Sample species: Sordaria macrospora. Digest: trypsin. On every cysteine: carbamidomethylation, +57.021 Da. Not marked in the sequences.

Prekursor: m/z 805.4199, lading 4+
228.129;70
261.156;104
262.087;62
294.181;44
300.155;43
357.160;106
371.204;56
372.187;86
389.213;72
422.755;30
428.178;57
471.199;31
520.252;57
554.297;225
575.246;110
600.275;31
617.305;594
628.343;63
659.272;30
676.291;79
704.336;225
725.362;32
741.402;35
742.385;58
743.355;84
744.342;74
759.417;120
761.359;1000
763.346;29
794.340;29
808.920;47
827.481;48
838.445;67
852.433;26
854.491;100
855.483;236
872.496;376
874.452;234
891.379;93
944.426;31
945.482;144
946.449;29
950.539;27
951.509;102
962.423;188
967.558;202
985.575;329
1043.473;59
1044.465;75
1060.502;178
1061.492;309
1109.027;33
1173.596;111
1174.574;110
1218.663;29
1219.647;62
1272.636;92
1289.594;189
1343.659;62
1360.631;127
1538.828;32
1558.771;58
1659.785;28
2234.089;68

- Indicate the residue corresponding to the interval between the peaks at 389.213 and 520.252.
  Measured gap 131.039 versus residue mass 131.040: a match to methionine (M).

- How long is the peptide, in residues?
  29 amino acid residues.

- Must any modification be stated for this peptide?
  No reportable modification.

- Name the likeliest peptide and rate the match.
  QKQFINLIPSENFTSQAVLDALGSPMQNK
Match confidence: secure
Other candidates: none found

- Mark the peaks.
  261.156 = y2, 300.155 = LDA internal, 357.160 = PMQ internal, 371.204 = b6-H2O++, 372.187 = y3-NH3, 389.213 = y3, 428.178 = PSEN internal, 471.199 = PMQN internal, 520.252 = y4, 575.246 = PSENF internal, 600.275 = y5-NH3, 617.305 = y5, 628.343 = b5-NH3, 676.291 = PSENFT internal, 704.336 = y6, 741.402 = b6-H2O, 742.385 = b6-NH3, 743.355 = y7-H2O, 744.342 = y7-NH3, 759.417 = b6, 761.359 = y7, 854.491 = b7-H2O, 855.483 = b7-NH3, 872.496 = b7, 874.452 = y8, 945.482 = y9, 967.558 = b8-H2O, 985.575 = b8, 1043.473 = y10-NH3, 1060.502 = y10, 1109.027 = y21-NH3++, 1173.596 = y11, 1272.636 = y12, 1558.771 = y15, 2234.089 = y21